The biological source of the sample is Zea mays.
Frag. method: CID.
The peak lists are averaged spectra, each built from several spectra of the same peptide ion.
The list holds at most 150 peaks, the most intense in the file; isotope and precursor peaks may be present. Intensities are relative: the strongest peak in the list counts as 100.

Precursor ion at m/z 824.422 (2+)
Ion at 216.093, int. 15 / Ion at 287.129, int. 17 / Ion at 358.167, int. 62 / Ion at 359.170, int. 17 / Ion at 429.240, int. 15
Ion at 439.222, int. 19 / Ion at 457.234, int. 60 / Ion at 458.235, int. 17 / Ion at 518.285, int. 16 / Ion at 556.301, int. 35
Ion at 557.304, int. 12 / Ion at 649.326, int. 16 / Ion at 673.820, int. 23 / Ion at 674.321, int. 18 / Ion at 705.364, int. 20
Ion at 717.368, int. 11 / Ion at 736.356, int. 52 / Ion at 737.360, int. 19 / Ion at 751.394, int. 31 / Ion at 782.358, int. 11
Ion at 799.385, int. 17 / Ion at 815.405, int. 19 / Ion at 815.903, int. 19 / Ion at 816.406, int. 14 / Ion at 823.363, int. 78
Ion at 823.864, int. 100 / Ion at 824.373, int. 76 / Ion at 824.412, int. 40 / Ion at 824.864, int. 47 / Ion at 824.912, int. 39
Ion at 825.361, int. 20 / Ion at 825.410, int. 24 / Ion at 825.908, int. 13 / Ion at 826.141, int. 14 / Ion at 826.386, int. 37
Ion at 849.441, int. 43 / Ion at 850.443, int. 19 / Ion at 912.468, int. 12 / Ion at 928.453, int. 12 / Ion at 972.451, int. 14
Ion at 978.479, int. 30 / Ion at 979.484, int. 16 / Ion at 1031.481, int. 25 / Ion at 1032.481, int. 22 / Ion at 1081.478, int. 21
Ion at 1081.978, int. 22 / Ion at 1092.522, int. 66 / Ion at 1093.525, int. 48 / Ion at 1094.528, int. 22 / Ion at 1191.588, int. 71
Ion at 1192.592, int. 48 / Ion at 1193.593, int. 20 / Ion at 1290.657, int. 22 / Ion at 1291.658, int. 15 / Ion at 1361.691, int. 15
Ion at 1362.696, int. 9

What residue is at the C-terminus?
R (arginine).

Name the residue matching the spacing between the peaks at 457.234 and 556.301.
The step is 99.067; valine (V) has residue mass 99.068 and matches it.

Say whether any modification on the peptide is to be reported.
Modifications to report: none.

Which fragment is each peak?
216.093: b2, 287.129: b3, 358.167: b4, 359.170: b4 isotope, 429.240: a5, 439.222: b5-18, 457.234: b5, 458.235: b5 isotope, 518.285: y4, 556.301: b6, 557.304: b6 isotope, 649.326: y5, 736.356: y6, 737.360: y6 isotope, 782.358: b8-17, 799.385: b8, 815.405: precursor-18(2+), 815.903: precursor-18(2+) isotope, 816.406: precursor-18(2+) 2nd isotope, 824.412: precursor(2+), 824.912: precursor(2+) isotope, 825.410: precursor(2+) 2nd isotope, 825.908: precursor(2+) 3rd isotope, 849.441: y7, 850.443: y7 isotope, 912.468: b9, 978.479: y8, 979.484: y8 isotope, 1092.522: y9, 1093.525: y9 isotope, 1094.528: y9 2nd isotope, 1191.588: y10, 1192.592: y10 isotope, 1193.593: y10 2nd isotope, 1290.657: y11, 1291.658: y11 isotope, 1361.691: y12, 1362.696: y12 isotope

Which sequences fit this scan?
NTAAVVNELSMEITR
Estimated probability: 99%
Alternative assignments: none

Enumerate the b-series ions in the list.
b2, b3, b4, b5, b6, b8 and b9.

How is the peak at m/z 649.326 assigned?
m/z 649.326 = y5; the last 5 residues (MEITR), charge 1+.

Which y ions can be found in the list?
y4, y5, y6, y7, y8, y9, y10, y11 and y12.